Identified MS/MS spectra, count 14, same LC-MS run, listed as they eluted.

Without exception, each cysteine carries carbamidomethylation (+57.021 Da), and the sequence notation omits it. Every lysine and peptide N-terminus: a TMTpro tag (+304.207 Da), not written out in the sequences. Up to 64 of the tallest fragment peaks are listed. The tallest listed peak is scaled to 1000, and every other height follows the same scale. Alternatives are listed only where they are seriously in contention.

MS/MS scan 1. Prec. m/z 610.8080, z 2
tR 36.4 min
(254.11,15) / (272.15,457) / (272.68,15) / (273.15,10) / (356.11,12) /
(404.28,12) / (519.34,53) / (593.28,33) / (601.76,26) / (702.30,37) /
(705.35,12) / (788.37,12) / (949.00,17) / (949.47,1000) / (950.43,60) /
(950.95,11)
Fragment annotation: 272.15 = y2 | 702.30 = y6 | 404.28 = b1 | 519.34 = b2 | 705.35 = b4 | 949.47 = b6 | 254.11 = y2-H2O | 601.76 = precursor-H2O^2 | 950.43 = b6 13C
Best candidate: VDGEEDPR, probability 99%

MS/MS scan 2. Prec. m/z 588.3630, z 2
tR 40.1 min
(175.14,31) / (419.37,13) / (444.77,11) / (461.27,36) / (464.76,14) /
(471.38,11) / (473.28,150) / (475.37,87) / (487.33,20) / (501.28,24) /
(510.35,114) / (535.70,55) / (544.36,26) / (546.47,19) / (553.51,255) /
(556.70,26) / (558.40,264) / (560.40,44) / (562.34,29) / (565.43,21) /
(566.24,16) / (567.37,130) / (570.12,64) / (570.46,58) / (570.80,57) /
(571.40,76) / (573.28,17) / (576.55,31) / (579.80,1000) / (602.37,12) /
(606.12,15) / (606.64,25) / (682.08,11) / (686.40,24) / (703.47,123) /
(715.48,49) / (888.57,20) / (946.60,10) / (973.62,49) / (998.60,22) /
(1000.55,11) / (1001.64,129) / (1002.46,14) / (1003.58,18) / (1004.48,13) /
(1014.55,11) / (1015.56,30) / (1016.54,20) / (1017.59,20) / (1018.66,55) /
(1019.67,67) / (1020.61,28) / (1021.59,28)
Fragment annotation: 175.14 = y1 | 473.28 = y4 | 715.48 = y6 | 461.27 = b1 | 703.47 = b3 | 888.57 = b5 | 1001.64 = b6 | 686.40 = b3-NH3 | 546.47 = a2 | 973.62 = a6 | 579.80 = precursor-H2O^2 | 1002.46 = b6 13C
Best candidate: RIEGQIR, probability 95%

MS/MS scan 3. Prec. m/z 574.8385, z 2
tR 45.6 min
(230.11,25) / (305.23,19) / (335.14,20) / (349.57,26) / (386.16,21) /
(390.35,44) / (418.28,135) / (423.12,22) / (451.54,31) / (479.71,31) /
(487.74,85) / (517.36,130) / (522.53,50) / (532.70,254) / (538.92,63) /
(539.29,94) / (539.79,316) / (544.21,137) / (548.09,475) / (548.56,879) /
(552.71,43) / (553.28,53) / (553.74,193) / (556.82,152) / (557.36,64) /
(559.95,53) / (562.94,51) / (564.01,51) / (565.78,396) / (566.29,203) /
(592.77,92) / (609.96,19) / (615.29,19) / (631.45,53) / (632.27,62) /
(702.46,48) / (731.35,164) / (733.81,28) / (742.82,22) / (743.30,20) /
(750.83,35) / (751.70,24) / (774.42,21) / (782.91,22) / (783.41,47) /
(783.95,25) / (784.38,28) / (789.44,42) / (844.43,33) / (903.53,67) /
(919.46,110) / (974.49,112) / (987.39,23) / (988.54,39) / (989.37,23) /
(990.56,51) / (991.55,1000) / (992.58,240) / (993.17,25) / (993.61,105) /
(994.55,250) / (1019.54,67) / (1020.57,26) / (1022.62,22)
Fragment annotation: 632.27 = y6 | 731.35 = y7 | 418.28 = b1 | 517.36 = b2 | 631.45 = b3 | 702.46 = b4 | 789.44 = b5 | 903.53 = b6 | 974.49 = b7 | 615.29 = y6-NH3 | 390.35 = a1 | 565.78 = precursor-H2O^2
Best candidate: LVNASNAR, probability 99%

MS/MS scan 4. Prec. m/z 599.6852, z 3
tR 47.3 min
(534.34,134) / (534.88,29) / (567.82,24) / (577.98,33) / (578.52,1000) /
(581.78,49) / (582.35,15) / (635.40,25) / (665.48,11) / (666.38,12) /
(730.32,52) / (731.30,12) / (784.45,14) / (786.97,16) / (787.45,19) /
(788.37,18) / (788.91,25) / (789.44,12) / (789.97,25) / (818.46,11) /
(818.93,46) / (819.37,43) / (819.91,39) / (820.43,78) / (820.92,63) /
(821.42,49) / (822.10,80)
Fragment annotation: 635.40 = y3 | 534.34 = y4^2 | 730.32 = b3 | 581.78 = b4^2 | 731.30 = b3 13C
Best candidate: YM[+15.9949]DKPSK, probability 90%

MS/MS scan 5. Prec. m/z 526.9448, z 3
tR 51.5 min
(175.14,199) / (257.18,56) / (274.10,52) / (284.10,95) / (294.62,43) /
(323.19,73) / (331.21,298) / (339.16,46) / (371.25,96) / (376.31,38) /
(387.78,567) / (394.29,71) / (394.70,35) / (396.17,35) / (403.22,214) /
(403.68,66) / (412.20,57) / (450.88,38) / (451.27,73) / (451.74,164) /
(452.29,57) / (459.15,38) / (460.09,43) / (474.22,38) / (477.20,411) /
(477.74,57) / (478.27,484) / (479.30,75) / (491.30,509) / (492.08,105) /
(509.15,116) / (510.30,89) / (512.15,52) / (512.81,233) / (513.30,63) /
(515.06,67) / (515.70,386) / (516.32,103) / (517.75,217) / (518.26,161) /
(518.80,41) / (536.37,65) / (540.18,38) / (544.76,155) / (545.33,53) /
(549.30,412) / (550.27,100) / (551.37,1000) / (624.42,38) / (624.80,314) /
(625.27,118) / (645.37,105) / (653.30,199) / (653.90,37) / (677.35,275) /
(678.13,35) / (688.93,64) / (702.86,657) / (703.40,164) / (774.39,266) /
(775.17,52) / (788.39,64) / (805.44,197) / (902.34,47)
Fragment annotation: 175.14 = y1 | 274.10 = y2 | 331.21 = y3 | 478.27 = y4 | 549.30 = y5 | 677.35 = y6 | 339.16 = y6^2 | 805.44 = y7 | 403.22 = y7^2 | 544.76 = y10^2 | 376.31 = b1 | 491.30 = b2 | 645.37 = b4 | 774.39 = b5 | 387.78 = b5^2 | 451.74 = b6^2 | 515.70 = b7^2 | 551.37 = b8^2 | 624.80 = b9^2 | 653.30 = b10^2 | 702.86 = b11^2 | 257.18 = y2-NH3 | 788.39 = y7-NH3 | 479.30 = y4 13C | 550.27 = y5 13C
Best candidate: ADPGEQQAFGVR, probability 99%

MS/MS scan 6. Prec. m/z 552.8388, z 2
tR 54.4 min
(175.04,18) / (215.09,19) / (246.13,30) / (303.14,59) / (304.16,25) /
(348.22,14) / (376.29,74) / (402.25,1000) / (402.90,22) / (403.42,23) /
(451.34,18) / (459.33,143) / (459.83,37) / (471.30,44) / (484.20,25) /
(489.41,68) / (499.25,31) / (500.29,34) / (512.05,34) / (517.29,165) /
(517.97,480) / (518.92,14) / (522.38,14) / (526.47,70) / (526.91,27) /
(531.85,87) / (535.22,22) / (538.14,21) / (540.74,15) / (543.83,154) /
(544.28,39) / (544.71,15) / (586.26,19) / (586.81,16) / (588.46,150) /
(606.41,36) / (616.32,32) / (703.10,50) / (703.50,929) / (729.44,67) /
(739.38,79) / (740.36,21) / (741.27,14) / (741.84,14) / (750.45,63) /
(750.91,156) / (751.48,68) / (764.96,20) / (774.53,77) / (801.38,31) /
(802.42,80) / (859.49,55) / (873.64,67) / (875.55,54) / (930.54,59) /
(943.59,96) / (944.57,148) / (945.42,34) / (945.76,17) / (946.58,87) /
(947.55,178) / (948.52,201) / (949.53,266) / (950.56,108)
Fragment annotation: 402.25 = y4 | 517.29 = y5 | 616.32 = y6 | 729.44 = y7 | 376.29 = b1 | 489.41 = b2 | 588.46 = b3 | 703.50 = b4 | 774.53 = b5 | 873.64 = b6 | 930.54 = b7 | 499.25 = y5-H2O | 500.29 = y5-NH3 | 471.30 = b2-H2O | 543.83 = precursor-H2O^2
Best candidate: ALVDAVGR, probability 98%

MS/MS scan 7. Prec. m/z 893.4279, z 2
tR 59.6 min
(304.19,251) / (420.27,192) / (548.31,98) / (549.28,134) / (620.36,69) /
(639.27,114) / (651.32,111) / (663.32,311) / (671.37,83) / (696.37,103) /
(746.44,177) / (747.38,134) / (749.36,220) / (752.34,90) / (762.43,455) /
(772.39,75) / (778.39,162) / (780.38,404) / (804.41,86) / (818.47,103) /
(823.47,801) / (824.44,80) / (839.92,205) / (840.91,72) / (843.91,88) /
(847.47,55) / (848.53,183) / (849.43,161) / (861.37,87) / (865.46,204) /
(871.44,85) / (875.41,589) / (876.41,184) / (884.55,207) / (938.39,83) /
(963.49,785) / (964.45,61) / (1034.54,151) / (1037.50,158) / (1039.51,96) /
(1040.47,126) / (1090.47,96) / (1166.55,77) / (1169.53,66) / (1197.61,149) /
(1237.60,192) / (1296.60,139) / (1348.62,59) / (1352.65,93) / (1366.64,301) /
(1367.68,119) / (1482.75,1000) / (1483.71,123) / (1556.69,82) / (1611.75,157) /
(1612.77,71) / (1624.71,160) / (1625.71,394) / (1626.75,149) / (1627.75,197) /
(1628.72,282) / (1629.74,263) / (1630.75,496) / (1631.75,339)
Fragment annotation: 304.19 = y2 | 752.34 = y6 | 823.47 = y7 | 938.39 = y8 | 1037.50 = y9 | 1166.55 = y10 | 1237.60 = y11 | 1366.64 = y12 | 420.27 = b1 | 549.28 = b2 | 620.36 = b3 | 749.36 = b4 | 848.53 = b5 | 963.49 = b6 | 1034.54 = b7 | 1197.61 = b8 | 1296.60 = b9 | 1482.75 = b11 | 1611.75 = b12 | 1348.62 = y12-H2O | 1169.53 = a8 | 884.55 = precursor-H2O^2 | 824.44 = y7 13C | 964.45 = b6 13C | 1483.71 = b11 13C | 1612.77 = b12 13C
Best candidate: DEAEVDAYVADER, probability 99%

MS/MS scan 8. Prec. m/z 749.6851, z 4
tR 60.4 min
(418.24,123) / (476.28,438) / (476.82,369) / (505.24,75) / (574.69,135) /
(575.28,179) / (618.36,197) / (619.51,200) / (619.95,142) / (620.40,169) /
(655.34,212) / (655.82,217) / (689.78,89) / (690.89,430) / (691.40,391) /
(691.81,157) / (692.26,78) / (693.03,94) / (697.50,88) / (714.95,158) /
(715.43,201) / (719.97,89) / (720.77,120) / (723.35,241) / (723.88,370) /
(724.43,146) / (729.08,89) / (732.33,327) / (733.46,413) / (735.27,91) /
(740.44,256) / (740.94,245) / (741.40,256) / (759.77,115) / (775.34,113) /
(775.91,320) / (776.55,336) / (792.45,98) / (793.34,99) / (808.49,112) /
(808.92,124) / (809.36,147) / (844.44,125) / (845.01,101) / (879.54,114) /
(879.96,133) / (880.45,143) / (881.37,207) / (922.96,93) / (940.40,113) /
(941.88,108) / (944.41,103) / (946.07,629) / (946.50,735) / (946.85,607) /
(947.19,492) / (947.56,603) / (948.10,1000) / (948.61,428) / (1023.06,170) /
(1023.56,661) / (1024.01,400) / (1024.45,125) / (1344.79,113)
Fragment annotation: 792.45 = y7 | 723.88 = y14^2 | 808.92 = y16^2 | 844.44 = y17^2 | 879.96 = y18^2 | 944.41 = y19^2 | 1023.56 = y21^2 | 476.28 = b3^2 | 619.95 = b6^2 | 655.34 = b7^2 | 690.89 = b8^2 | 740.44 = b9^2 | 775.91 = b10^2
Best candidate: KVDSAEAAVAPAETGVVPPRPAVR, probability 90%

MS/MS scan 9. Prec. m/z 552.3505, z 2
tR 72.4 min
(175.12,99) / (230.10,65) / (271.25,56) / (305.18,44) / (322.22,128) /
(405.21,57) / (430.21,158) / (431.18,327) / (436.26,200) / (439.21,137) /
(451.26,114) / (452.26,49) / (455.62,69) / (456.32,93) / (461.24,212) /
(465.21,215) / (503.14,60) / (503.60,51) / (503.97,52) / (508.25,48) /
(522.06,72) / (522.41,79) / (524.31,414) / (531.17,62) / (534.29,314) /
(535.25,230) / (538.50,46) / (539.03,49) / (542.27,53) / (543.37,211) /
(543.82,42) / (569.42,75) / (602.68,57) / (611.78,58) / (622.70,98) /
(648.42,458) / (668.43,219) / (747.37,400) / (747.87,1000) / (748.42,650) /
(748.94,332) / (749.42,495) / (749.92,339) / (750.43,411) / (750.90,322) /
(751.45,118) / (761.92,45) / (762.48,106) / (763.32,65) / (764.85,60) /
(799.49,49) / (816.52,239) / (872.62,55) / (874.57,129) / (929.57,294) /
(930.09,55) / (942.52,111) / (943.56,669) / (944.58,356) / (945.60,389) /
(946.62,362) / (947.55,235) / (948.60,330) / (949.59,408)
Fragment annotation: 175.12 = y1 | 456.32 = y4 | 569.42 = y5 | 668.43 = y6 | 436.26 = b1 | 648.42 = b3 | 816.52 = b5 | 929.57 = b6 | 271.25 = y2-NH3 | 439.21 = y4-NH3 | 799.49 = b5-NH3 | 543.37 = precursor-H2O^2
Best candidate: MVLPAIR, probability 90%

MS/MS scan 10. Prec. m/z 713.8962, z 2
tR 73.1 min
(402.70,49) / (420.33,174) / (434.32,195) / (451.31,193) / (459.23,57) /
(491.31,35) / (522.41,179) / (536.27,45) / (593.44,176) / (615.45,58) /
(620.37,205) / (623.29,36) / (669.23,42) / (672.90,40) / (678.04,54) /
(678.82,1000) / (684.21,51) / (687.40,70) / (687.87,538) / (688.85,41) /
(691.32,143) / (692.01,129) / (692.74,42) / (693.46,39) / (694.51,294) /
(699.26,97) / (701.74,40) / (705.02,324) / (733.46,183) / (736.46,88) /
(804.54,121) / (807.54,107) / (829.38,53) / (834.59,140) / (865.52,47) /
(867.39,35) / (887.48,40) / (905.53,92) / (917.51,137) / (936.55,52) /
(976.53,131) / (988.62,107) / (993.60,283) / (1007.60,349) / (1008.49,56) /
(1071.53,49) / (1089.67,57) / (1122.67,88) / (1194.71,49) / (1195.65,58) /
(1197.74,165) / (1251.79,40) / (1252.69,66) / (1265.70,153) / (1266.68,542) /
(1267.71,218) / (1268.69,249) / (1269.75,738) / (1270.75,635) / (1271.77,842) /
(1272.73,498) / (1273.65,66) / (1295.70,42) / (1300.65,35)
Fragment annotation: 623.29 = y5 | 736.46 = y6 | 865.52 = y7 | 936.55 = y8 | 1007.60 = y9 | 420.33 = b1 | 491.31 = b2 | 691.32 = b4 | 804.54 = b5 | 917.51 = b6 | 988.62 = b7 | 1089.67 = b8 | 1252.69 = b9 | 1071.53 = b8-H2O | 705.02 = precursor-H2O^2 | 1008.49 = y9 13C
Best candidate: DAAELIATYR, probability 90%

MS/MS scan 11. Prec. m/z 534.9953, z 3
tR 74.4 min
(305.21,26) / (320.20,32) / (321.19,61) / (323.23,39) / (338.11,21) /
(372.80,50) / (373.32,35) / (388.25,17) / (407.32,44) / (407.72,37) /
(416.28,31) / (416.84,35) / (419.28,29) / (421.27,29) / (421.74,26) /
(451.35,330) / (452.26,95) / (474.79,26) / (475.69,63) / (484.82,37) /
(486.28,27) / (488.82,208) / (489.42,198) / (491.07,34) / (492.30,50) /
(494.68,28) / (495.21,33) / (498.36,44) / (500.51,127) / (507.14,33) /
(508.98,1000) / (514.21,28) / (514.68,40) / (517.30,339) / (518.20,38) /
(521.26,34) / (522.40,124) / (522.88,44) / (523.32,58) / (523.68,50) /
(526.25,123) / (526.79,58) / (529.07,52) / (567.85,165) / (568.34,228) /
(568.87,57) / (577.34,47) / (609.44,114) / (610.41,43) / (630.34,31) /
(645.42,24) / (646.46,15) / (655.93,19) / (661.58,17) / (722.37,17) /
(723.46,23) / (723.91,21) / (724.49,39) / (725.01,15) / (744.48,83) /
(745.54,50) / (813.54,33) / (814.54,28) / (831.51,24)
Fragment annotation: 451.35 = y1 | 522.40 = y2 | 609.44 = y3 | 419.28 = b1 | 645.42 = b3 | 744.48 = b4 | 831.51 = b5 | 488.82 = b6-H2O^2 | 567.85 = b8-H2O^2 | 452.26 = y1 13C | 610.41 = y3 13C | 745.54 = b4 13C
Best candidate: NLLVSYSAK, probability 90%

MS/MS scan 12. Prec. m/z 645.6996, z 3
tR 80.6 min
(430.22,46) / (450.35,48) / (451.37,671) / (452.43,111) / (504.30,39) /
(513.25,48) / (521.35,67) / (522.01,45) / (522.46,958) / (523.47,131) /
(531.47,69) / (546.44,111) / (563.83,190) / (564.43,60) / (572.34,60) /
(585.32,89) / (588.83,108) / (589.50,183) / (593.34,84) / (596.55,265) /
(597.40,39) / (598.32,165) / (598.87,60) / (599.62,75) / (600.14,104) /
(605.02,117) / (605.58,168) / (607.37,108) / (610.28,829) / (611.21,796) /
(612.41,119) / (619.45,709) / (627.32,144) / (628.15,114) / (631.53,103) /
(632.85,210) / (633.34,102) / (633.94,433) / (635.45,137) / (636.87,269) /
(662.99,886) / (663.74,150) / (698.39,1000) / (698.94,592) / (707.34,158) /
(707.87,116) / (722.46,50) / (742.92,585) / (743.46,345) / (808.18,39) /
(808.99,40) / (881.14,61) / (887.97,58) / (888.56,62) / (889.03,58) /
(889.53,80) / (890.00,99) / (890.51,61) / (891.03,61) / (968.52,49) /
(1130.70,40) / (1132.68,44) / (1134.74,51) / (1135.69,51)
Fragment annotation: 451.37 = y1 | 522.46 = y2 | 635.45 = y3 | 722.46 = y4 | 663.74 = y10^2 | 610.28 = b3 | 968.52 = b6 | 513.25 = b7^2 | 563.83 = b8^2 | 607.37 = b9^2 | 707.34 = b11^2 | 742.92 = b12^2 | 1135.69 = y8-H2O | 598.32 = b9-H2O^2 | 698.39 = b11-H2O^2 | 452.43 = y1 13C | 523.47 = y2 13C
Best candidate: SAFATWGTSSLAK, probability 99%

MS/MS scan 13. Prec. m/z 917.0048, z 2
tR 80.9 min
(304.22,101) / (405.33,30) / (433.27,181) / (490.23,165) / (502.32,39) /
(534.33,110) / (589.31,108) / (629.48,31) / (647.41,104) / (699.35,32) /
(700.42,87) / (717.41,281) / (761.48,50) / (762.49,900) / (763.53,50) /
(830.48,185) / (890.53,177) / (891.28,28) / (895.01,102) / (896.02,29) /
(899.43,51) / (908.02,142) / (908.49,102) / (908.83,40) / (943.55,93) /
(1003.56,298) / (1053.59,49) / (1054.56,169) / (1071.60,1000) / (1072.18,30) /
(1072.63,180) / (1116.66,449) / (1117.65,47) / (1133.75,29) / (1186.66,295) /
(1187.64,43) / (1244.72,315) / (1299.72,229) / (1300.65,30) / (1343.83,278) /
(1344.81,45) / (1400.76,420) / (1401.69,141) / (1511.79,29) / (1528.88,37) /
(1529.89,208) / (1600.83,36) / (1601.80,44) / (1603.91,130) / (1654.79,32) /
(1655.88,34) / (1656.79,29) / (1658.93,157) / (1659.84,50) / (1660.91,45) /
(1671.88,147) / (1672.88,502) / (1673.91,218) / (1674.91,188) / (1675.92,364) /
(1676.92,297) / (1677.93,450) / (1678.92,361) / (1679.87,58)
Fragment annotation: 304.22 = y2 | 490.23 = y4 | 589.31 = y5 | 717.41 = y6 | 830.48 = y7 | 943.55 = y8 | 1071.60 = y9 | 1186.66 = y10 | 1299.72 = y11 | 1400.76 = y12 | 534.33 = b2 | 647.41 = b3 | 762.49 = b4 | 890.53 = b5 | 1003.56 = b6 | 1116.66 = b7 | 1244.72 = b8 | 1343.83 = b9 | 1529.89 = b11 | 1658.93 = b12 | 699.35 = y6-H2O | 700.42 = y6-NH3 | 1053.59 = y9-H2O | 1054.56 = y9-NH3 | 629.48 = b3-H2O | 1511.79 = b11-H2O | 405.33 = a1 | 433.27 = y3 or b1 | 908.02 = precursor-H2O^2 | 763.53 = b4 13C | 1117.65 = b7 13C | 1187.64 = y10 13C | 1300.65 = y11 13C | 1344.81 = b9 13C | 1401.69 = y12 13C | 1659.84 = b12 13C
Best candidate: QTLDQLIQVGEER, probability 99%

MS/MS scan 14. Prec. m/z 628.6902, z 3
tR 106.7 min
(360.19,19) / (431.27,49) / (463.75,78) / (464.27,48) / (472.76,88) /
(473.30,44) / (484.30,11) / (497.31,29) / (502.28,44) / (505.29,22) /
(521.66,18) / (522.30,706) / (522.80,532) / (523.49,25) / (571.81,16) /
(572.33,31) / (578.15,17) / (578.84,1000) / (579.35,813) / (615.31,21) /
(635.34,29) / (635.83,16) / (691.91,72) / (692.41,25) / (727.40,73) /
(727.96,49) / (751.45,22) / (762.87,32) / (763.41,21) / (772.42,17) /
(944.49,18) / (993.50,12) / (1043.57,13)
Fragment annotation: 360.19 = y3 | 431.27 = y4 | 502.28 = y5 | 615.31 = y6 | 751.45 = b4 | 578.84 = b7^2 | 691.91 = b9^2 | 727.40 = b10^2 | 762.87 = b11^2
Best candidate: EFAVLEYLLAAQGR, probability 90%

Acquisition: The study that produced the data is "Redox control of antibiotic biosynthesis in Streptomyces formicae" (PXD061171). Biological source: Streptomyces formicae. Recorded for this sample: material: whole-cell biomass; medium: SFM agar; time: 5 days growth. The proteins had been digested by trypsin. The mass spectrometer used was Orbitrap Eclipse, with CID as the fragmentation method. Fragments were measured at unit resolution, so match them within 0.5 m/z.